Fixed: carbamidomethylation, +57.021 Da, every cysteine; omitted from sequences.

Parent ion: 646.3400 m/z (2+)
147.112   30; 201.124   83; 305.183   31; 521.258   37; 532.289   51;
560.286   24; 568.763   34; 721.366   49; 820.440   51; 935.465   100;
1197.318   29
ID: DIKDVTVSETGK [high]
Monoisotopic mass: 1290.6667 Da
Mass error: -1.0 ppm
Backbone bonds with an ion: 7 of 11
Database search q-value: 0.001
Precursor neutral mass: 1290.665 Da
Residues the ladder does not order: D1-I2, T6-V7, S8-E9, T10-G11
What each peak is:
* 935.465 = y9
* 201.124 = a2
* 532.289 = y10(2+)
* 820.440 = y8
* 721.366 = y7
* 521.258 = y5
* 305.183 = y3
* 147.112 = y1

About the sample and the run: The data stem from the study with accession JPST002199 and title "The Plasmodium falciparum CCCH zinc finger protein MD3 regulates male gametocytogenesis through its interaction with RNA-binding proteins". Recorded for this sample: organism: Plasmodium falciparum. Digested with trypsin. Fragmentation by HCD.